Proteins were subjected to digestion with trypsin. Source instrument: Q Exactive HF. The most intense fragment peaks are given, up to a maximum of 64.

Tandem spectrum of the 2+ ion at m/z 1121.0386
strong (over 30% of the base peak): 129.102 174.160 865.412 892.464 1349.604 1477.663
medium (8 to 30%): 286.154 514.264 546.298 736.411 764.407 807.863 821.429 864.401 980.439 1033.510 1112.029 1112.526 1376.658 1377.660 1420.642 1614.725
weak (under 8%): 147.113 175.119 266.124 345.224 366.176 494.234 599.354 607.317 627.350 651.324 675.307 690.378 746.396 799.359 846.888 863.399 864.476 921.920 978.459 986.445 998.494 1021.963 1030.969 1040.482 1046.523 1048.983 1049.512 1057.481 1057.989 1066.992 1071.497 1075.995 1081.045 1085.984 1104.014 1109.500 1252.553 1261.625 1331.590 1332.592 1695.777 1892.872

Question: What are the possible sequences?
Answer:
#1 VWIDLHGAPGSQN[Deamidated]GFDNSGLR [0.99]

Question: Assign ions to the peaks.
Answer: 175.119 y_1 | 345.224 y_3 | 546.298 y_5 | 865.412 y_8 | 980.439 y_9 | 1252.553 y_12 | 1349.604 y_13 | 675.307 y_13 2+ | 1420.642 y_14 | 1477.663 y_15 | 1614.725 y_16 | 807.863 y_16 2+ | 864.401 y_17 2+ | 921.920 y_18 2+ | 978.459 y_19 2+ | 1071.497 y_20 2+ | 286.154 b_2 | 514.264 b_4 | 627.350 b_5 | 764.407 b_6 | 821.429 b_7 | 892.464 b_8 | 1261.625 b_12 | 1376.658 b_13 | 1695.777 b_16 | 1331.590 y_13-H2O | 799.359 y_16-NH3 2+ | 746.396 b_6-H2O | 599.354 a_5 | 736.411 a_6 | 864.476 a_8 | 1112.029 precursor-H2O 2+ | 1112.526 precursor-NH3 2+ | 266.124 HGA internal | 366.176 DLH internal | 1332.592 y_13-H2O 13C | 1377.660 b_13 13C

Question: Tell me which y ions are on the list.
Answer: y1, y3, y5, y8, y9, y12, y13, y14, y15, y16, y17, y18, y19 and y20.

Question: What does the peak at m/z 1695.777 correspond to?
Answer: The ion at m/z 1695.777 is b_16, corresponding to the first 16 residues (VWIDLHGAPGSQNGFD), charge 1+.

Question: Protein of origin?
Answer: Glucan 1,3-beta-glucosidase (XOG1, P29717), residues 168 to 188.

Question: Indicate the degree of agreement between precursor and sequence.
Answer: From the calculated m/z, 1121.0378, an error of +0.7 ppm follows.